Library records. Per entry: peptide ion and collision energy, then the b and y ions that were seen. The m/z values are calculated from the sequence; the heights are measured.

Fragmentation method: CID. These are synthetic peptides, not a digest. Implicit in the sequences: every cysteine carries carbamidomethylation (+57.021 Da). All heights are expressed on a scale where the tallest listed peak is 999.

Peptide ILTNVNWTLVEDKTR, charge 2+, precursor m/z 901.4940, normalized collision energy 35
276.1666 20 y2
328.2231 20 b3
404.2616 240 y3
442.2660 30 b4
519.2885 150 y4
541.3344 110 b5
631.3304 70 y10++
648.3311 370 y5
655.3774 70 b6
680.8646 50 y11++
737.8860 210 y12++
747.3995 400 y6
763.9143 20 b13++
788.4099 759 y13++
814.4381 10 b14++
841.4567 110 b7
844.9520 190 y14++
860.4836 400 y7
942.5043 50 b8
961.5313 689 y8
1055.5884 70 b9
1147.6106 490 y9
1154.6569 70 b10
1261.6536 999 y10
1283.6995 40 b11
1360.7219 150 y11
1398.7263 30 b12
1474.7649 60 y12
1575.8125 80 y13
1627.8690 30 b14

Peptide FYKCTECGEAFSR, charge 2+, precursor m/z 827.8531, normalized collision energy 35
262.1510 46 y2
311.1390 46 b2
409.2194 80 y3
413.6793 103 y7++
439.2340 34 b3
480.2565 321 y4
523.7072 23 b8++
528.7244 23 y9++
599.2646 276 b4
608.7397 103 y10++
609.2991 195 y5
623.7470 34 b10++
666.3206 241 y6
672.7872 999 y11++
697.2812 149 b11++
700.3123 126 b5
740.7972 149 b12++
754.3188 436 y12++
955.3938 218 y8
989.3856 34 b7
1046.4070 46 b8
1056.4415 436 y9
1175.4496 172 b9
1216.4722 838 y10
1246.4867 92 b10
1344.5671 92 y11
1393.5552 69 b11
1480.5872 57 b12

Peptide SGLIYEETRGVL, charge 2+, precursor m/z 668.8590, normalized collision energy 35
258.1448 30 b3
371.2289 40 b4
444.2929 20 y4
483.7482 10 y8++
525.2667 60 b9++
534.2922 40 b5
540.2902 20 y9++
545.3406 40 y5
553.7775 220 b10++
596.8323 20 y10++
603.3117 999 b11++
625.3430 20 y11++
792.3774 20 b7
803.4258 50 y7
893.4251 20 b8
966.4891 110 y8
1049.5262 90 b9
1079.5731 20 y9
1106.5476 140 b10
1205.6161 30 b11

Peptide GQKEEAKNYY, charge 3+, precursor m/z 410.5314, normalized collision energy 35
182.0812 250 y1
186.0873 40 b2
286.6374 20 b5++
322.1559 20 b6++
329.6634 20 y5++
345.1445 30 y2
386.2034 20 b7++
443.2249 60 b4
522.7535 270 y8++
524.7565 999 b9++
572.2675 20 b5
587.2824 50 y4
643.3046 20 b6
658.3195 30 y5

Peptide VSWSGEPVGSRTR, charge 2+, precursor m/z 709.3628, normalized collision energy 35
276.1666 109 y2
338.1985 31 y6++
373.1870 62 b3
386.7249 765 y7++
432.2677 78 y3
451.2462 31 y8++
460.2191 140 b4
479.7569 172 y9++
517.2405 78 b5
519.2997 94 y4
523.2729 265 y10++
571.7831 31 b11++
576.3212 187 y5
616.3126 718 y11++
622.3069 47 b12++
646.2831 140 b6
659.8286 437 y12++
675.3896 62 y6
743.3359 16 b7
772.4424 999 y7
842.4043 47 b8
899.4258 47 b9
901.4850 47 y8
958.5065 109 y9
986.4578 47 b10
1045.5385 109 y10
1142.5588 125 b11
1243.6066 156 b12